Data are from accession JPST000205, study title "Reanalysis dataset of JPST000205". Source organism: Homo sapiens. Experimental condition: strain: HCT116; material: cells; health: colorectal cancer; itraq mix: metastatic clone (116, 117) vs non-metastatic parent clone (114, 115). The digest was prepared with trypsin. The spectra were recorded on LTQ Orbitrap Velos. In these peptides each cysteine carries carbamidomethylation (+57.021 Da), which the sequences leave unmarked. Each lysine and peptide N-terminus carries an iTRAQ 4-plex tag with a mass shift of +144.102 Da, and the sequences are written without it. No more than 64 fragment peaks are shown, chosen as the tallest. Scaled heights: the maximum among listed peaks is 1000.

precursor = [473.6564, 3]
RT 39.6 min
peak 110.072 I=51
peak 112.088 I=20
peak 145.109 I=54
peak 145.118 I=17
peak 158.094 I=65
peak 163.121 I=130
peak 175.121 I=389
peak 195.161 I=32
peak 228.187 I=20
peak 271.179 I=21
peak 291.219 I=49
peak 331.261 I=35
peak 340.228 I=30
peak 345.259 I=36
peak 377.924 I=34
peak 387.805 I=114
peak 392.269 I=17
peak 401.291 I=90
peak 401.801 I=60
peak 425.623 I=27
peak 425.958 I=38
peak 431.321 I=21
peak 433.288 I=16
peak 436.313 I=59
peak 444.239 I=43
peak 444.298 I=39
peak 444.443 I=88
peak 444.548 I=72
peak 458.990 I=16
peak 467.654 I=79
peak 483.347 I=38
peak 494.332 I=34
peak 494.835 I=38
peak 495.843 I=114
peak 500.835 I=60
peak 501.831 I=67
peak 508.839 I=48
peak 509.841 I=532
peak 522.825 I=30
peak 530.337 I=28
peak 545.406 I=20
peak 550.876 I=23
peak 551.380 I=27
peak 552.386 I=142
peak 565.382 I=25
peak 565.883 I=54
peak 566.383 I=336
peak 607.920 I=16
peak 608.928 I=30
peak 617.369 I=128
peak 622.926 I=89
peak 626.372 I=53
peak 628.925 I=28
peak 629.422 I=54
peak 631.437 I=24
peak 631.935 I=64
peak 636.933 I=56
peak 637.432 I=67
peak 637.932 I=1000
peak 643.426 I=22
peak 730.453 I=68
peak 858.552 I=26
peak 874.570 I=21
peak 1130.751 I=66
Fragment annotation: 175.121 (y(1)), 401.291 (y(3)), 530.337 (y(4)), 617.369 (y(5)), 730.453 (y(6)), 501.831 (y(7)++), 345.259 (b(2)++), 401.801 (b(3)++), 509.841 (b(5)++), 566.383 (b(6)++), 622.926 (b(7)++), 158.094 (y(1)-NH3), 271.179 (y(2)-NH3), 436.313 (b(4)-H2O++), 500.835 (b(5)-H2O++), 467.654 (parent-H2O+++), 112.088 (immonium R-NH3), 145.109 (tag ion)
Shortlist: {"KKLSELLR": "good"}
Formula: C56[13C]9H119N16[15N]3O15 | Monoisotopic mass: 1417.9346 Da | Backbone bonds with an ion: 7 of 7 | Source protein: Heat shock protein HSP 90-alpha (HSP90AA1, P07900) | Organism: Homo sapiens | Order not fixed by the main ion series: none